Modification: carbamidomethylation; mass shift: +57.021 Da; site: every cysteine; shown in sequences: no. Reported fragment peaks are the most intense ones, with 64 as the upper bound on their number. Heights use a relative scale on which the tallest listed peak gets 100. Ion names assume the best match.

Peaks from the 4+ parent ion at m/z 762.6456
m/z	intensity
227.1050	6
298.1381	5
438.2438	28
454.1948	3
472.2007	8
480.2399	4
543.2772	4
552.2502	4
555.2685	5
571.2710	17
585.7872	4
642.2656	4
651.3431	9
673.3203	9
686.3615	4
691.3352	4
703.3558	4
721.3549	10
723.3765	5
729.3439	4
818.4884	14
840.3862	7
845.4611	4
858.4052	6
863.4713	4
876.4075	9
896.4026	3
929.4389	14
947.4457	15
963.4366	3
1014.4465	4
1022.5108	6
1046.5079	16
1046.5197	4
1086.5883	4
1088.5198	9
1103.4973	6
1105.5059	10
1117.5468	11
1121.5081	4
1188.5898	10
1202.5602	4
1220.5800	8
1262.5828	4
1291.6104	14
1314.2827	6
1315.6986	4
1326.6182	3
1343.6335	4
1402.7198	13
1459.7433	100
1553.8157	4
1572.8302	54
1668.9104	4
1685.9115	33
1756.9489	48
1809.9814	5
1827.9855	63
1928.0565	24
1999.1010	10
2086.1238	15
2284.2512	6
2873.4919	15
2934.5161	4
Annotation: 438.2438 [y4], 818.4884 [y8], 1315.6986 [y12], 1402.7198 [y13 +S], 1459.7433 [y14 +G], 1572.8302 [y15 +L], 1685.9115 [y16 +L], 1756.9489 [y17 +A], 1827.9855 [y18 +A], 1086.5883 [y22²⁺], 2873.4919 [y29], 472.2007 [b5], 571.2710 [b6 +V], 729.3439 [b8 +TG], 876.4075 [b9 +F], 963.4366 [b10 +S], 1121.5081 [b12 +SA], 1220.5800 [b13 +V], 1291.6104 [b14 +A], 1809.9814 [y18-H2O], 454.1948 [b5-H2O], 858.4052 [b9-H2O], 1103.4973 [b12-H2O], 1202.5602 [b13-H2O], 543.2772 [a6], 298.1381 [PEA internal]
Potential peptides:
* SSPEAVTGFSSAVAALLGSVTHCPLGIPHGK, probability 0.99
Modified residues: only the fixed ones | Chemical formula: C134H215N37O42S | Backbone bonds with an ion: 16 of 30 | Protein: HEAT repeat-containing protein 5A (Heatr5a, Q5PRF0) | Taxon: Mus musculus | Measured neutral mass: 3046.553 Da

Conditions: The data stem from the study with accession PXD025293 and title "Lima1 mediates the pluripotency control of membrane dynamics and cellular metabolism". Sample: Mus musculus. The sample: treatment: proximity-dependent biotinylation of Lima1 interactors; extract: anti-biotin antibody enrichment of biotinylated peptides. The protease used was trypsin. The instrument used was timsTOF Pro. Charge deconvolution was applied to those fragments whose charge was readable.